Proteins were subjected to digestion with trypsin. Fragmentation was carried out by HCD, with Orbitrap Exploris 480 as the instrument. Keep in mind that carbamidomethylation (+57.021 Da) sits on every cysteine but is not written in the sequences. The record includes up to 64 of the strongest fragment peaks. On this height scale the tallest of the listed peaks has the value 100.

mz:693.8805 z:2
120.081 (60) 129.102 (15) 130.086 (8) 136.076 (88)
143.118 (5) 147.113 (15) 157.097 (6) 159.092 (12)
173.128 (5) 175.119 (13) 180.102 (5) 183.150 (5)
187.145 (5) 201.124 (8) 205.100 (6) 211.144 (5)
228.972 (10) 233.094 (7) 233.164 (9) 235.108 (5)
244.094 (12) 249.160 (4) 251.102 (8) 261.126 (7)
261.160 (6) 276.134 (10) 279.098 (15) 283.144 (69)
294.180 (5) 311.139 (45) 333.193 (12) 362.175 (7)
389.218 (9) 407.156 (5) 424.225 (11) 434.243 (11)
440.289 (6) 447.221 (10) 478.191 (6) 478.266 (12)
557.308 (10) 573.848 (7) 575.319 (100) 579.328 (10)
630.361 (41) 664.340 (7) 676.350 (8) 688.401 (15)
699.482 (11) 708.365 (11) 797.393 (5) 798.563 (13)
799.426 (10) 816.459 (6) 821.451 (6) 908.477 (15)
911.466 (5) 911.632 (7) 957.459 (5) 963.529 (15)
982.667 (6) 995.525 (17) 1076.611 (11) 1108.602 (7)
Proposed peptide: FYLFQLPPSFK
P(correct): 90%
Alternatives: none in contention
Molecular formula: C72H99N13O15
Calculated mass: 1385.7384 Da
Mass error: +5.8 ppm
Bond coverage: 8 of 10
Precursor neutral mass: 1385.746 Da
Stretches of unproven order: F1-Y2, P8-S9
Peak assignments:
- 575.319: y5
- 136.076: Y immonium
- 283.144: a2
- 120.081: F immonium
- 311.139: b2
- 129.102: y1-H2O
- 963.529: y8
- 688.401: y6
- 147.113: y1
- 478.266: y4
- 424.225: b3
- 1076.611: y9
- 276.134: FQ internal
- 557.308: y5-H2O
- 799.426: y7-NH3
- 233.164: LF-CO internal
- 389.218: LFQ internal
- 130.086: y1-NH3
- 261.160: LF internal
- 816.459: y7
- 235.108: SF internal
- 294.180: y2
- 183.150: LP-CO internal
- 211.144: LP internal